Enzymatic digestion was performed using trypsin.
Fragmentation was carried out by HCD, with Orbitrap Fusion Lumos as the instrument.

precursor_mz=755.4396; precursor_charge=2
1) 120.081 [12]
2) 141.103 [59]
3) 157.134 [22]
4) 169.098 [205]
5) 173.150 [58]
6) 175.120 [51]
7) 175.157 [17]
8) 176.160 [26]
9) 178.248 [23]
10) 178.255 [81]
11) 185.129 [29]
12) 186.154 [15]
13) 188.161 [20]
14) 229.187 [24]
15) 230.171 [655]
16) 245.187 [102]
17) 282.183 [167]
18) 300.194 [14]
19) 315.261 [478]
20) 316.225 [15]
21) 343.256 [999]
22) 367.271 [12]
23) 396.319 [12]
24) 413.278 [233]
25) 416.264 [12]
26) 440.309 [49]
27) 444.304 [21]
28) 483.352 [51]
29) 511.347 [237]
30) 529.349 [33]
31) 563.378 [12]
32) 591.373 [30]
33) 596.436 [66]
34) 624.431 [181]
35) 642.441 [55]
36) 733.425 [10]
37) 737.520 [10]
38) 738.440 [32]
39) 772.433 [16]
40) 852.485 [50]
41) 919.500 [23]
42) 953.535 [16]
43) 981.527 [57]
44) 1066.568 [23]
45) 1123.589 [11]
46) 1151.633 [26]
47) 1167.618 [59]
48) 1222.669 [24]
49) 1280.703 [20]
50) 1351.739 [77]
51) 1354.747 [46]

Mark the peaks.
y1 +R at 175.120; y4 +GAI at 416.264; y5 +L at 529.349; y7 +NE at 772.433; y8 +F at 919.500; y9 +F at 1066.568; y10 +T at 1167.618; b1 +[TMT6plex]-L at 343.256; b2 +T at 444.304; b3 +F at 591.373; b4 +F at 738.440; b5 +N at 852.485; b6 +E at 981.527; b8 +LG at 1151.633; b9 +A at 1222.669; a1 at 315.261; a3 at 563.378; a6 at 953.535; int AI-CO at 157.134; int AI at 185.129; immonium F at 120.081; tag ion at 230.171

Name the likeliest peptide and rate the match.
{"[TMT6plex]-LTFFNELGAIR": "99%"}